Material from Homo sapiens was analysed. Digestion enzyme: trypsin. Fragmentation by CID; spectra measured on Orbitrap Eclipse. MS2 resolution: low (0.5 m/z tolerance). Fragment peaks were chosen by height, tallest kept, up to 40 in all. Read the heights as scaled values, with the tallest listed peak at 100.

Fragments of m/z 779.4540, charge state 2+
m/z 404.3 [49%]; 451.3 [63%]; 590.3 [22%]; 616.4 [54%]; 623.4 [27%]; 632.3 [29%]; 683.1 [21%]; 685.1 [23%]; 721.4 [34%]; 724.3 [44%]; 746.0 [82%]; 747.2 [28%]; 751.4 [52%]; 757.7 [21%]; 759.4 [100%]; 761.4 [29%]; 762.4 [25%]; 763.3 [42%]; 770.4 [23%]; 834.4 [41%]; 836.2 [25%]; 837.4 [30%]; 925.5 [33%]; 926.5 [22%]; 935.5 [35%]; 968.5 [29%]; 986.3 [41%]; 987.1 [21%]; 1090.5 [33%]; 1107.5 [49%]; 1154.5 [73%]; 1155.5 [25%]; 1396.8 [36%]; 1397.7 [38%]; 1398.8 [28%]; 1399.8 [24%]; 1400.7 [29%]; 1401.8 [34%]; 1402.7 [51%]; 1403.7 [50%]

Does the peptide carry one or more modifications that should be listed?
Yes, the peptide is modified: a TMTpro tag on the N-terminus and a TMTpro tag on K8.

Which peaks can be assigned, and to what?
y1 at 451.3, y3 at 623.4, y4 at 724.3, y5 at 837.4, y6 at 968.5, y7 at 1154.5, b1 at 404.3, b2 at 590.3, b3 at 721.4, b4 at 834.4, b5 at 935.5, b7 at 1107.5, precursor-18^2 at 770.4, y7+i at 1155.5

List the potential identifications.
(tmtpro)-VWMLTGDK(tmtpro) (almost certain)

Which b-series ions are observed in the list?
b1, b2, b3, b4, b5 and b7.

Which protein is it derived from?
Probable phospholipid-transporting ATPase IIA (ATP9A, O75110), residues 673 to 680.

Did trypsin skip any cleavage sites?
No site was missed.